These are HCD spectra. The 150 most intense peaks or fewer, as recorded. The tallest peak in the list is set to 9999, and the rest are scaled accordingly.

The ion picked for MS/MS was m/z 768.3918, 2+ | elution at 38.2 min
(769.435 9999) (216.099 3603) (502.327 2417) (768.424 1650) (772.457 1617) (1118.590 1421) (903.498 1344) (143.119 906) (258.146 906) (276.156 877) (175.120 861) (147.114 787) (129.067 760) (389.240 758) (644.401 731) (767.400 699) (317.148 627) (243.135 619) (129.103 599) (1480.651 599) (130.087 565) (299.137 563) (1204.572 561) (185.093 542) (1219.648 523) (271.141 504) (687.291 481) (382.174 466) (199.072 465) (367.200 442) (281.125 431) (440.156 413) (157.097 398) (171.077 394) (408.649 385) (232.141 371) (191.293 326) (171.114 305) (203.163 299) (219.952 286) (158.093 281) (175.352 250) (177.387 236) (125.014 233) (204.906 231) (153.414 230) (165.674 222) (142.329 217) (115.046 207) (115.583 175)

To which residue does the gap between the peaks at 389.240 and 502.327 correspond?
A residue mass of 113.084, that of leucine or isoleucine (L/I), matches the observed gap of 113.087.

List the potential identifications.
1. TNTTSQMQAALLEK - near certain, 99%

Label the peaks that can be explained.
129.103 (y1-H2O), 130.087 (y1-NH3), 147.114 (y1), 199.072 (b2-NH3), 216.099 (b2), 243.135 (int(LE)), 258.146 (y2-H2O), 271.141 (int(QAA)), 276.156 (y2), 299.137 (b3-H2O), 317.148 (b3), 389.240 (y3), 502.327 (y4), 644.401 (y6), 772.457 (y7), 903.498 (y8), 1118.590 (y10), 1219.648 (y11)

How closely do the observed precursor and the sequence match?
theoretical_mz=768.3903; error=+1.9 ppm.